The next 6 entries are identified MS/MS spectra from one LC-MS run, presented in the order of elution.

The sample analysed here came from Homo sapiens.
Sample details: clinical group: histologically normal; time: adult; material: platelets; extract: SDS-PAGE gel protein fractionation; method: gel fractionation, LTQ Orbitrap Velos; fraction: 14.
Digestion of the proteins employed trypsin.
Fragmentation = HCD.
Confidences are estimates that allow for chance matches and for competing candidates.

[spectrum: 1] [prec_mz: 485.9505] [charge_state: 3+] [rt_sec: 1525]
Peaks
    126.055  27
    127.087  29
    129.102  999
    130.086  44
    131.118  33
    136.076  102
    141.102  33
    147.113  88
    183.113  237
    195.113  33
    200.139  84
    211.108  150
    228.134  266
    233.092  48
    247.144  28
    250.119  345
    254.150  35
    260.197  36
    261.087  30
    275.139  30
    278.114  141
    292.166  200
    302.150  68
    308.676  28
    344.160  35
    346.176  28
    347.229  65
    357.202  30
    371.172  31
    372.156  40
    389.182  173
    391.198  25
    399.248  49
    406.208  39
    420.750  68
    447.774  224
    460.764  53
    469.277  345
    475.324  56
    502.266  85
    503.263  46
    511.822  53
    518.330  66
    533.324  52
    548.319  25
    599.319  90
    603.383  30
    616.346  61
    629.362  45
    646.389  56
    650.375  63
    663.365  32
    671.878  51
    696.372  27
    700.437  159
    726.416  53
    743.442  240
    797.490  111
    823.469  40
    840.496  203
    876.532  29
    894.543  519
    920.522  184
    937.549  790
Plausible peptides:
1. LNYKPPPQK(carb)SLK [99%]
Marked peaks: 129.10 -> y_1-H2O, 130.09 -> y_1-NH3, 136.08 -> imm Y, 147.11 -> y_1, 195.11 -> internal-PP, 200.14 -> a_2, 211.11 -> b_2-NH3, 228.13 -> b_2, 250.12 -> internal-NY-CO, 260.20 -> y_2, 278.11 -> internal-NY, 292.17 -> internal-YK, 308.68 -> b_5++, 347.23 -> y_3, 357.20 -> b_6++, 391.20 -> b_3, 406.21 -> internal-NYK, 420.75 -> y_7++, 460.76 -> y_8-NH3++, 469.28 -> y_8++, 502.27 -> b_4-NH3, 503.26 -> internal-NYKP, 518.33 -> y_4, 533.32 -> y_9++, 599.32 -> b_5-NH3, 616.35 -> b_5, 629.36 -> y_5-NH3, 646.39 -> y_5, 663.37 -> y_11-NH3++, 671.88 -> y_11++, 696.37 -> b_6-NH3, 726.42 -> y_6-NH3, 743.44 -> y_6, 823.47 -> y_7-NH3, 840.50 -> y_7, 920.52 -> y_8-NH3, 937.55 -> y_8

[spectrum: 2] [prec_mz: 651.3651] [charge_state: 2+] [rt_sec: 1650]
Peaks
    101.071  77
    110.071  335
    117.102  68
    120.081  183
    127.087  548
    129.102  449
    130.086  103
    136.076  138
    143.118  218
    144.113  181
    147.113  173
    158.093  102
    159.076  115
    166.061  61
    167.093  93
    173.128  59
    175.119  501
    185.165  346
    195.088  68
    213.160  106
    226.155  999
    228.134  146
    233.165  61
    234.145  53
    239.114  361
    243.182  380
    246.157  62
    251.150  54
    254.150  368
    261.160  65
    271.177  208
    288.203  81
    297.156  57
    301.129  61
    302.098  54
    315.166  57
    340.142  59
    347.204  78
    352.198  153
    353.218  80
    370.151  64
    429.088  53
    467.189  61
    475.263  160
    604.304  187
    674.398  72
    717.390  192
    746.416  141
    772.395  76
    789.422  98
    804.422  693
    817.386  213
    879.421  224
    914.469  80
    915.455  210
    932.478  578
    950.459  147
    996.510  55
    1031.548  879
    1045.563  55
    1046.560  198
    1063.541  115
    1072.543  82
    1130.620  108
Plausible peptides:
1. (carb)-KVVQSLEQTAR [99%]
Marked peaks: 101.07 -> imm Q, 144.11 -> a_1, 158.09 -> y_1-NH3, 175.12 -> y_1, 228.13 -> internal-VQ, 243.18 -> a_2, 246.16 -> y_2, 254.15 -> b_2-NH3, 271.18 -> b_2, 297.16 -> internal-VQS-H2O, 315.17 -> internal-VQS, 347.20 -> y_3, 353.22 -> b_3-NH3, 475.26 -> y_4, 604.30 -> y_5, 717.39 -> y_6, 804.42 -> y_7, 914.47 -> y_8-H2O, 915.46 -> y_8-NH3, 932.48 -> y_8, 1031.55 -> y_9, 1130.62 -> y_10

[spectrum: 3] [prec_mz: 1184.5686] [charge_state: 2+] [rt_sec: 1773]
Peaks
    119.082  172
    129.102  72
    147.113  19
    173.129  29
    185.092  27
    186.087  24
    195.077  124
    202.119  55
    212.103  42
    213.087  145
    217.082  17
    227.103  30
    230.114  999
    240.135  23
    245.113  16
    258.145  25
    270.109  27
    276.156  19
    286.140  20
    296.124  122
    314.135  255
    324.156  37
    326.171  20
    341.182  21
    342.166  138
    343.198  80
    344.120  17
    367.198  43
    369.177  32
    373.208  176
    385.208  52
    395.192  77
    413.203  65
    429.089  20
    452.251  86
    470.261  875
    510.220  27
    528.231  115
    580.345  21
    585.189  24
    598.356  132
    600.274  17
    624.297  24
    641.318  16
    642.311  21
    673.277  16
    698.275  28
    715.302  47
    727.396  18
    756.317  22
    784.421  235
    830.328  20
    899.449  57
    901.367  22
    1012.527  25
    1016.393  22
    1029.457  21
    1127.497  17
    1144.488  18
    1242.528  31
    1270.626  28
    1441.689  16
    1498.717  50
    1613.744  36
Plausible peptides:
1. TQIPDTVN(deam)GGNSGNLDGEKPPEK [99%]
Marked peaks: 129.10 -> y_1-H2O, 147.11 -> y_1, 202.12 -> a_2, 212.10 -> b_2-H2O, 213.09 -> b_2-NH3, 217.08 -> internal-DT, 227.10 -> internal-PE, 230.11 -> b_2, 258.15 -> y_2-H2O, 276.16 -> y_2, 286.14 -> internal-LDG, 296.12 -> internal-PDT-H2O, 314.14 -> internal-PDT, 324.16 -> internal-PPE, 326.17 -> b_3-NH3, 343.20 -> b_3, 344.12 -> internal-N(deam)GGN, 373.21 -> y_3, 413.20 -> internal-PDTV, 452.25 -> y_4-H2O, 470.26 -> y_4, 528.23 -> internal-PDTVN(deam), 580.35 -> y_5-H2O, 598.36 -> y_5, 727.40 -> y_6, 784.42 -> y_7, 899.45 -> y_8, 1012.53 -> y_9, 1270.63 -> y_12, 1441.69 -> y_14, 1498.72 -> y_15, 1613.74 -> y_16

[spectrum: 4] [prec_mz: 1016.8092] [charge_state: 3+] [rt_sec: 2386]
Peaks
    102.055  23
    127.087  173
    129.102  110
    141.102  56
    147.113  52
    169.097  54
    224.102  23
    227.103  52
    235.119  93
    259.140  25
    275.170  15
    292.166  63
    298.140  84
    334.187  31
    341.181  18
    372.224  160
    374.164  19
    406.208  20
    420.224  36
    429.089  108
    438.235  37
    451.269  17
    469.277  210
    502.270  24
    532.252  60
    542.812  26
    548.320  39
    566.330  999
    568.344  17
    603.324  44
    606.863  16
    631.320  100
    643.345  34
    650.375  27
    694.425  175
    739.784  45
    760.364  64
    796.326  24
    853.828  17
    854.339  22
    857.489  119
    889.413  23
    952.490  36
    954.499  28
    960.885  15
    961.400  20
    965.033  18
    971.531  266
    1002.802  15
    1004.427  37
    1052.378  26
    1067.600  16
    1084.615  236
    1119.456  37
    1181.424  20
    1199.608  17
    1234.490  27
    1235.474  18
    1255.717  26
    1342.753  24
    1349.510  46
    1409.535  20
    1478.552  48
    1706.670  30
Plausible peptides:
1. APEPHVEEDDDDELDSK(carb)LNYKPPPQK [99%]
Marked peaks: 102.06 -> imm E, 129.10 -> y_1-H2O, 141.10 -> a_2, 147.11 -> y_1, 169.10 -> b_2, 227.10 -> internal-PE, 235.12 -> internal-PH, 259.14 -> internal-SK(carb), 275.17 -> y_2, 292.17 -> internal-YK, 298.14 -> b_3, 334.19 -> internal-PHV, 372.22 -> y_3, 374.16 -> internal-DSK(carb), 406.21 -> internal-NYK, 420.22 -> internal-PPPQ, 451.27 -> y_4-H2O, 469.28 -> y_4, 532.25 -> b_5, 542.81 -> y_9++, 566.33 -> y_5, 603.32 -> a_6, 631.32 -> b_6, 694.43 -> y_6, 739.78 -> b_13++, 760.36 -> b_7, 796.33 -> b_14++, 857.49 -> y_7, 889.41 -> b_8, 954.50 -> y_8-NH3, 971.53 -> y_8, 1004.43 -> b_9, 1084.62 -> y_9, 1119.46 -> b_10, 1234.49 -> b_11, 1255.72 -> y_10, 1342.75 -> y_11, 1349.51 -> b_12, 1478.55 -> b_13, 1706.67 -> b_15

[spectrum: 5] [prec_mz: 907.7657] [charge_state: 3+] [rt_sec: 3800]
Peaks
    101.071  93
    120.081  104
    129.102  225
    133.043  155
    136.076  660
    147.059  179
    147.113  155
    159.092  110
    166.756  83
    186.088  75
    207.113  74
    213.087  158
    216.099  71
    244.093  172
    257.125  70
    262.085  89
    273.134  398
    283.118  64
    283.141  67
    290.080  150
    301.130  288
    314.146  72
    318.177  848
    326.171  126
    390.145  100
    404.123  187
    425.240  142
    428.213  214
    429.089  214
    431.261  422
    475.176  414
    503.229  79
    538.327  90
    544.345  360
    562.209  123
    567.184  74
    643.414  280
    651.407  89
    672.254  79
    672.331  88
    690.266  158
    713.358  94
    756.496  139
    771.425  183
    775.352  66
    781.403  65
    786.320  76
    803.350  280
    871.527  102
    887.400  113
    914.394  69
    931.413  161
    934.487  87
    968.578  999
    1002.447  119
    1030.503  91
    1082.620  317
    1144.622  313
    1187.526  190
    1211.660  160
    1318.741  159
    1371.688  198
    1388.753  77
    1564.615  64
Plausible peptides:
1. (carb)-NWMSQLQANAYC(cam)ENPDIVLIGNK [99%]
Marked peaks: 101.07 -> imm Q, 129.10 -> y_1-H2O, 133.04 -> imm C(cam), 136.08 -> imm Y, 147.11 -> y_1, 159.09 -> imm W, 186.09 -> internal-AN, 213.09 -> internal-PD, 216.10 -> internal-SQ, 244.09 -> internal-EN, 257.13 -> internal-ANA, 262.09 -> internal-C(cam)E-CO, 290.08 -> internal-C(cam)E, 314.15 -> internal-QAN, 318.18 -> y_3, 326.17 -> internal-PDI, 404.12 -> internal-C(cam)EN, 425.24 -> internal-PDIV, 431.26 -> y_4, 475.18 -> b_3, 538.33 -> internal-PDIVL, 544.35 -> y_5, 562.21 -> b_4, 567.18 -> internal-YC(cam)EN, 643.41 -> y_6, 651.41 -> internal-PDIVLI, 672.25 -> b_5-H2O, 690.27 -> b_5, 756.50 -> y_7, 775.35 -> a_6, 786.32 -> b_6-NH3, 803.35 -> b_6, 871.53 -> y_8, 931.41 -> b_7, 968.58 -> y_9, 1002.45 -> b_8, 1082.62 -> y_10, 1187.53 -> b_10, 1211.66 -> y_11, 1371.69 -> y_12

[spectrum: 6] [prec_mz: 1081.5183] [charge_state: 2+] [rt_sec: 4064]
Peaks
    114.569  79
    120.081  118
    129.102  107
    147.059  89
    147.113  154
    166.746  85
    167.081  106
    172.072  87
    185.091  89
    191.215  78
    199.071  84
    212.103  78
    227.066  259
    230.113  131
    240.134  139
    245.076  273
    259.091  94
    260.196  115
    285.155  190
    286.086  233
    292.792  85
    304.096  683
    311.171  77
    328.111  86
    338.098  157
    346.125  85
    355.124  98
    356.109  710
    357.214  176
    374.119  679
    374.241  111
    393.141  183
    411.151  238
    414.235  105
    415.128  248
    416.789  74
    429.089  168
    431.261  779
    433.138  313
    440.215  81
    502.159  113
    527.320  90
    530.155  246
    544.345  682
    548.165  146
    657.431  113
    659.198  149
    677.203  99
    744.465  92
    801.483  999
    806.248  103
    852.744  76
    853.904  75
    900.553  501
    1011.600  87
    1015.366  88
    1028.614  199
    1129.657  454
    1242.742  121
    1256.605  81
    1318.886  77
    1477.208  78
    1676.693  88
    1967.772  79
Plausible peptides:
1. (carb)-EDEMEENLTQVGSILGNLK [99%]
Marked peaks: 129.10 -> y_1-H2O, 147.11 -> y_1, 172.07 -> internal-GN, 212.10 -> internal-TQ-H2O, 227.07 -> internal-DE-H2O, 230.11 -> internal-TQ, 245.08 -> internal-DE, 259.09 -> internal-EE, 260.20 -> y_2, 285.16 -> internal-QVG, 357.21 -> y_3-NH3, 374.24 -> y_3, 414.24 -> y_4-NH3, 431.26 -> y_4, 527.32 -> y_5-NH3, 530.16 -> b_4-H2O, 544.35 -> y_5, 548.17 -> b_4, 657.43 -> y_6, 659.20 -> b_5-H2O, 677.20 -> b_5, 744.47 -> y_7, 801.48 -> y_8, 806.25 -> b_6, 900.55 -> y_9, 1015.37 -> b_8-H2O, 1028.61 -> y_10, 1129.66 -> y_11, 1242.74 -> y_12